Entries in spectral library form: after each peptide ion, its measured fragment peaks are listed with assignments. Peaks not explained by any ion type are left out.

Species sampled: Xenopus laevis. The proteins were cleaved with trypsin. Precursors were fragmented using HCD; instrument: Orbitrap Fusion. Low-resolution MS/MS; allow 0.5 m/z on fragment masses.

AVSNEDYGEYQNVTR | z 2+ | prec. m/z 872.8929
143.17 36 a(2)
171.08 49 b(2)
276.14 34 y(2)
355.17 23 b(4)-NH3
446.10 23 y(7)-H2O++
484.17 26 b(5)-NH3 or y(8)++
780.29 78 y(6)
781.29 29 y(6) isotope
909.43 25 y(7)
966.36 100 y(8)
967.29 58 y(8) isotope
1129.43 58 y(9)
1244.55 49 y(10)
1373.48 29 y(11)
How sure: 99%

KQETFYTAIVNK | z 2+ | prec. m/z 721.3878
129.10 100 y(1)-H2O
136.05 17 immonium Y
147.00 35 y(1)
239.11 15 b(2)-H2O
240.13 35 b(2)-NH3
261.09 47 y(2)
360.17 23 y(3)
657.24 17 y(11)++
712.46 21 precursor-H2O++
808.40 15 y(7)
955.43 15 y(8)
969.42 18 b(8)
970.38 14 b(8) isotope
1056.48 17 y(9)
1082.49 24 b(9)
How sure: 99%

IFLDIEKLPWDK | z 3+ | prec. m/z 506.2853
147.08 35 y(1)
233.08 100 a(2)
261.14 32 b(2)
262.13 46 y(2)
430.71 21 b(7)++
489.27 23 b(4)
545.21 86 y(4)
546.27 35 y(4) isotope
628.73 33 y(10)++ or b(10)++
658.19 22 y(5)
702.19 17 y(11)++
786.32 15 y(6)
915.44 28 y(7)
1143.53 19 y(9)
1144.40 14 y(9) isotope
How sure: 99%

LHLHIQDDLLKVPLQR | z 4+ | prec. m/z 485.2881
175.09 11 y(1)
183.10 10 b(3)++
223.11 13 a(2)
251.12 22 b(2)
257.22 22 y(4)++
303.12 7 y(2)
364.13 12 b(3)
371.90 6 b(6)++
416.21 23 y(3)
501.28 13 b(4)
513.19 100 y(4)
514.23 37 y(4) isotope
543.39 13 b(9)++
612.24 18 y(5)
722.36 7 y(6)-H2O
740.41 10 y(6)
742.37 6 b(6)
972.38 21 b(8)
1085.47 14 b(9)
1086.54 11 b(9) isotope
How sure: 99%